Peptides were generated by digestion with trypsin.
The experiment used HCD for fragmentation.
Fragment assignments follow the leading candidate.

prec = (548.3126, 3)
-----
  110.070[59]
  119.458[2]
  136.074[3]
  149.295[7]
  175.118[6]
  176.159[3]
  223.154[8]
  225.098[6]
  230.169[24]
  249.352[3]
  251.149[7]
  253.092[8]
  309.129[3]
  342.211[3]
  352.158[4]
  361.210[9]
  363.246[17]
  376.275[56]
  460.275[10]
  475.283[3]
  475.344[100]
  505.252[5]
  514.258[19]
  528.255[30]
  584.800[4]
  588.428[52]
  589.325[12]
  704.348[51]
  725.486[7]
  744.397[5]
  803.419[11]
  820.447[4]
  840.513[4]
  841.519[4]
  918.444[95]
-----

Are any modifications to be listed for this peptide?
Yes, record a TMT 6/10/11-plex tag on the N-terminus and a TMT 6/10/11-plex tag on K10.

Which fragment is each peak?
y1 376.28
y2 475.34
y3 588.43
y4 725.49
y4++ 363.25
y5 840.51
b1 361.21
b2 460.28
b3 589.33
b4 704.35
b5 803.42
b6 918.44
b7++ 528.26
b8++ 584.80
int HL-CO 223.15
int DH-CO 225.10
int HL 251.15
int DH 253.09
H immonium 110.07
cleaved tag 230.17

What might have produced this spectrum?
[TMT6plex]-MVEDVDHLVK[TMT6plex]
Confidence: 0.99
Other contenders: none in contention

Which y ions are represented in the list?
y1, y2, y3, y4 and y5.

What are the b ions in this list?
b1, b2, b3, b4, b5, b6, b7 and b8.

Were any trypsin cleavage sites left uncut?
There are none.